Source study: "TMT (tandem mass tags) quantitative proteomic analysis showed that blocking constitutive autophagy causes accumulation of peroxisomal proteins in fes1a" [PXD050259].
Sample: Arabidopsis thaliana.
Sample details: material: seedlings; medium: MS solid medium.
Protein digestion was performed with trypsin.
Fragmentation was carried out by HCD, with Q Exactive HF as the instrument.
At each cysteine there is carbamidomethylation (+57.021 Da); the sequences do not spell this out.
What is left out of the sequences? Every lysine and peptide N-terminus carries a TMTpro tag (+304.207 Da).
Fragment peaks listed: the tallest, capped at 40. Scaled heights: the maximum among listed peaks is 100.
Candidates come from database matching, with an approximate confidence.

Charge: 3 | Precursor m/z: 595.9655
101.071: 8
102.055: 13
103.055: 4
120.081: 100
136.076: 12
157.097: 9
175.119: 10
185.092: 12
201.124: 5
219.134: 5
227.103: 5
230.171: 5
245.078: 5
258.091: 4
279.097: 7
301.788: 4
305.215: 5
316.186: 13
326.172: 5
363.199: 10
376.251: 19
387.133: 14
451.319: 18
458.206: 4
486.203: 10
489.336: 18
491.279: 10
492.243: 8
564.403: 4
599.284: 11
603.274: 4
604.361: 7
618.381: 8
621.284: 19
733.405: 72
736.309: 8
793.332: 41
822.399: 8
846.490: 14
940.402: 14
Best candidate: ALEDLFGDEETSR
Confidence: secure
Chemical formula: C70[13C]7H121N17[15N]2O29; Theoretical neutral mass: 1784.8753 Da; Precursor mass error: -0.4 ppm; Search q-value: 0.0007
Assigned peaks: 120.081 -> F immonium, 733.405 -> b4, 793.332 -> y7, 621.284 -> y5, 376.251 -> b1, 489.336 -> b2, 846.490 -> b5, 940.402 -> y8, 102.055 -> E immonium, 363.199 -> y3, 175.119 -> y1, 618.381 -> b3, 736.309 -> y6, 492.243 -> y4, 305.215 -> whole tag, 245.078 -> int(ED), 603.274 -> y5-H2O